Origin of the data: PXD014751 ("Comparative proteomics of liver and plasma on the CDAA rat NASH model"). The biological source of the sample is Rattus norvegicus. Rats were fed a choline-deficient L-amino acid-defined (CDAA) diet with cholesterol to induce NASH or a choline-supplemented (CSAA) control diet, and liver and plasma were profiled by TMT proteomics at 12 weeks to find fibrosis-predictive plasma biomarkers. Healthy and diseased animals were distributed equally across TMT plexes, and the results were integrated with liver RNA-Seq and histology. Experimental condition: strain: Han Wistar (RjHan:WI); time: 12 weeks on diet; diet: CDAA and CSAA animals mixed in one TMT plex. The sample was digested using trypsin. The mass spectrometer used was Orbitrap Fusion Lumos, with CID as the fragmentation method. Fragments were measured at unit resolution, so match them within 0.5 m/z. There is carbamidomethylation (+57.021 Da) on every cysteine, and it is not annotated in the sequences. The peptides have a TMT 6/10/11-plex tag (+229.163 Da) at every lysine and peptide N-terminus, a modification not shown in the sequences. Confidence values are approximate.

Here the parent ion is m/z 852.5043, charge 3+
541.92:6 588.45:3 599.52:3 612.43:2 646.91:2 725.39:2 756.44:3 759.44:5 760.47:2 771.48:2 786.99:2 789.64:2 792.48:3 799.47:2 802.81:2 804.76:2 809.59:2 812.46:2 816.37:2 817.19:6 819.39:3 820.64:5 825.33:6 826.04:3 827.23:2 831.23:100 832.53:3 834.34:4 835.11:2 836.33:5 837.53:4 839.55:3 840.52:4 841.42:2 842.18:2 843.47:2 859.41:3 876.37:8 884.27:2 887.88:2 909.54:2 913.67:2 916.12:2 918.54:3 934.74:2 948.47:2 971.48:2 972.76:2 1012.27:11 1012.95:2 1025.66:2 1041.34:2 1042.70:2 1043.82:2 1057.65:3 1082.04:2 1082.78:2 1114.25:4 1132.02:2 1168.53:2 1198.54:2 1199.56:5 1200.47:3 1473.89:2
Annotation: y8 (859.41), y18^2 (1057.65), y19^2 +I (1114.25), b6 (1082.78), b6^2 (541.92), b11^2 (792.48), b16^2 (1041.34)
Sequences that fit: {"VIGLIKPLGSM[Oxidation]IPTGETQAR": 0.90}
Formula: C108[13C]8H201N27[15N]2O32S
Calculated mass: 2554.4922 Da
Error: -0.5 ppm
Explained intensity: 9%
From protein: Flavin-containing monooxygenase 1 (Fmo1, P36365)
Location: 368-387
Specificity: one end was not made by the enzyme